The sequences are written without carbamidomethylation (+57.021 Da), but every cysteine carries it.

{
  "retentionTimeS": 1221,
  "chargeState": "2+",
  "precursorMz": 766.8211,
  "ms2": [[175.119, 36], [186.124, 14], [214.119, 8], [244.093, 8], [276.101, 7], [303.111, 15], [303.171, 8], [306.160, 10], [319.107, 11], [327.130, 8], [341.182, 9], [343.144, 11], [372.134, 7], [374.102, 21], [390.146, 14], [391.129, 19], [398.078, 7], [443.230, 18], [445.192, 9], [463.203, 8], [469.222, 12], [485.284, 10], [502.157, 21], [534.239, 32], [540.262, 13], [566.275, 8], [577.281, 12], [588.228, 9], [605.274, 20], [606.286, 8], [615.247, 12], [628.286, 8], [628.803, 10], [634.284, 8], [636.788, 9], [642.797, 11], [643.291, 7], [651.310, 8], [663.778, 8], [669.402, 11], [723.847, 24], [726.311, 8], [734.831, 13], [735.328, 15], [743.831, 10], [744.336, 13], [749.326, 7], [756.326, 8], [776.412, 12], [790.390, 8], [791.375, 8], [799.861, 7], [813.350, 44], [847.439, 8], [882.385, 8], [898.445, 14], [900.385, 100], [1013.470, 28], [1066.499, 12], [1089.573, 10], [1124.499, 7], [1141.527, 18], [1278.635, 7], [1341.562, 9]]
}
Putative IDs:
#1 EDM(ox)QLSGSEAYMR: 0.99
Modified residues: oxidation on M3 | Calculated monoisotopic mass: 1531.6283 Da | Precursor mass error: -0.4 ppm | Backbone bonds with an ion: 9 of 12 | Observed mass: 1531.628 Da | Order not shown by the fragments: E1-M3, S8-E9
Ions assigned: y8 (900.385), y7 (813.350), y1 (175.119), y9 (1013.470), b3-H2O (374.102), b4-H2O (502.157), int. DM(ox)Q (391.129), y10 (1141.527), y4 (540.262), y3 (469.222), b5-H2O (615.247), y2 (306.160), y8-H2O (882.385), y6 (756.326), y10-NH3 (1124.499)

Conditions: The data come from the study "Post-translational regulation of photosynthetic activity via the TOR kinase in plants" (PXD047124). The analysed material came from Nicotiana benthamiana. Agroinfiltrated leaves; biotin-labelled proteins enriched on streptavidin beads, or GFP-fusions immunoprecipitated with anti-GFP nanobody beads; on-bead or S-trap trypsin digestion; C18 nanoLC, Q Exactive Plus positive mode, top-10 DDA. Protease used: trypsin. Which fragmentation method? HCD.